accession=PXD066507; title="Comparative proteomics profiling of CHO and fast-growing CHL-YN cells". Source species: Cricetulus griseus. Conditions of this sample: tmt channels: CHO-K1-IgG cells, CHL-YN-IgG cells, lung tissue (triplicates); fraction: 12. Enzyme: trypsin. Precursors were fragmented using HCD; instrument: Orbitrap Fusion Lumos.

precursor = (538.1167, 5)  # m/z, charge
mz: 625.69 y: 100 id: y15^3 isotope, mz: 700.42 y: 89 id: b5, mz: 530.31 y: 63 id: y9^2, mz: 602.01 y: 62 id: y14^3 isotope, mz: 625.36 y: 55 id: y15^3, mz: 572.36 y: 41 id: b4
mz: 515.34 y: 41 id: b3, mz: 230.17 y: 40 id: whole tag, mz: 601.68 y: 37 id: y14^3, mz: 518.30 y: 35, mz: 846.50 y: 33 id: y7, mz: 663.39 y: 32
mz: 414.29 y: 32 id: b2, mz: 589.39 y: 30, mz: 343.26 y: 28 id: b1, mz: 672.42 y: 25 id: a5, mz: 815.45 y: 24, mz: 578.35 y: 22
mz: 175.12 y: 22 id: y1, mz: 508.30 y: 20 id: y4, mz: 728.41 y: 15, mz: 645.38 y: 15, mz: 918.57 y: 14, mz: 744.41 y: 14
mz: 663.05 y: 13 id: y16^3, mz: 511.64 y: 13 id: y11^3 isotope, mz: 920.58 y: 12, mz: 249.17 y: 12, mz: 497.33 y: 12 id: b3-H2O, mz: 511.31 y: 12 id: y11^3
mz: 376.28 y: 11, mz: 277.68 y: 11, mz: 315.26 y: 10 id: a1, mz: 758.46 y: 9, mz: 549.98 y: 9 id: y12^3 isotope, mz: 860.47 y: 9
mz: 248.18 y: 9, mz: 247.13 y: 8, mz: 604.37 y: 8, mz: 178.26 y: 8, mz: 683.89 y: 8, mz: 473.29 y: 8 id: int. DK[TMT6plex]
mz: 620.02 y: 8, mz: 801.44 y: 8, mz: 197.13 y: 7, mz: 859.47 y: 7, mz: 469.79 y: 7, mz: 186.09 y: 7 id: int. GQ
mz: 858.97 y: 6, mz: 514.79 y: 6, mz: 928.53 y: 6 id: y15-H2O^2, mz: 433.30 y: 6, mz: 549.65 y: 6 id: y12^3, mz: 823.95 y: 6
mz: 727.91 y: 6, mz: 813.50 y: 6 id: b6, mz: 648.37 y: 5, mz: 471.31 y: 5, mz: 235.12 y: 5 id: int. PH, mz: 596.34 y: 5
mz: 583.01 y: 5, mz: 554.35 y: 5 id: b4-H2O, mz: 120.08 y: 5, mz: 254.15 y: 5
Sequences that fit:
#1 [TMT6plex]-IATGQIAGVDK[TMT6plex]DGRPLQPHVR (almost certain)
Modifications: a TMT 6/10/11-plex tag on the N-terminus and a TMT 6/10/11-plex tag on K11; Chemical formula: C112[13C]8H202N34[15N]2O33; Error: +1.0 ppm; Explained intensity: 66%; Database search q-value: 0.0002; Measured neutral mass: 2685.547 Da